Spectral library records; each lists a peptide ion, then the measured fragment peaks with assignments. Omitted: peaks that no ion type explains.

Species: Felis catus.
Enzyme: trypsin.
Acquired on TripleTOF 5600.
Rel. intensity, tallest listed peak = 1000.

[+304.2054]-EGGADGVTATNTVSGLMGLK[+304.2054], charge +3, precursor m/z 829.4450
    (434.250 670) (b1)
    (451.322 1000) (y1)
    (491.273 157) (b2)
    (564.397 437) (y2)
    (619.328 365) (b4)
    (621.427 753) (y3)
    (734.360 640) (b5)
    (752.456 558) (y4)
    (791.374 339) (b6)
    (890.459 600) (b7)
    (922.550 310) (y6)
    (973.495 398) (b8-H2O)
    (991.488 338) (b8)
    (1009.591 186) (y7)
    (1062.515 212) (b9)
    (1163.593 173) (b10)
    (1378.656 218) (b12)
Confidence: 99%

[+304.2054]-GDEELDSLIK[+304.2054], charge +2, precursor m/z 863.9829
    (305.211 38) (whole tag)
    (362.231 54) (b1)
    (451.317 232) (y1)
    (477.260 232) (b2)
    (564.400 71) (y2)
    (578.309 14) (a3)
    (606.299 72) (b3)
    (677.488 14) (y3)
    (707.349 26) (a4)
    (735.344 142) (b4)
    (764.512 121) (y4)
    (848.431 73) (b5)
    (879.537 30) (y5)
    (945.450 12) (b6-H2O)
    (963.459 254) (b6)
    (992.641 18) (y6)
    (1032.494 55) (b7-H2O)
    (1050.487 83) (b7)
    (1121.664 12) (y7)
    (1135.570 16) (a8)
    (1145.561 69) (b8-H2O)
    (1163.574 93) (b8)
    (1250.732 22) (y8)
    (1276.662 116) (b9)
    (1726.964 1000) (precursor)
Confidence: 99%

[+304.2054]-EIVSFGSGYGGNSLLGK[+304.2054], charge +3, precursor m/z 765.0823
    (136.078 721) (Y immonium)
    (259.100 157) (GNS internal)
    (434.258 729) (b1)
    (451.318 1000) (y1)
    (508.337 766) (y2)
    (547.336 436) (b2)
    (621.417 382) (y3)
    (646.404 494) (b3)
    (715.434 135) (b4-H2O)
    (862.498 150) (b5-H2O)
    (937.529 134) (b6)
    (1063.570 153) (b8-H2O)
    (1081.575 329) (b8)
Confidence: 90%

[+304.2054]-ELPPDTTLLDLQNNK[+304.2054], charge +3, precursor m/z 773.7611
    (305.211 250) (whole tag)
    (310.141 196) (PPD internal)
    (342.205 102) (LLD internal)
    (434.252 963) (b1)
    (451.319 351) (y1)
    (519.351 88) (a2)
    (547.339 1000) (b2)
    (565.368 137) (y2)
    (644.390 124) (b3)
    (679.406 261) (y3)
    (790.423 125) (y4-NH3)
    (807.465 113) (y4)
    (856.471 207) (b5)
    (939.509 122) (b6-H2O)
    (1040.556 299) (b7-H2O)
    (1058.573 193) (b7)
    (1399.738 121) (b10)
Confidence: 90%

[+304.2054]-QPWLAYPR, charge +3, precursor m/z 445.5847
    (112.088 81) (R-NH3 immonium)
    (136.077 292) (Y immonium)
    (158.092 250) (y1-NH3)
    (159.092 326) (W immonium)
    (175.121 447) (y1)
    (255.147 455) (y2-NH3)
    (272.177 379) (y2)
    (305.212 646) (whole tag)
    (405.281 108) (a1)
    (418.208 78) (y3-NH3)
    (433.270 1000) (b1)
    (435.233 114) (y3)
    (506.268 485) (y4)
    (619.356 644) (y5)
    (805.448 97) (y6)
    (902.472 112) (y7)
Confidence: 99%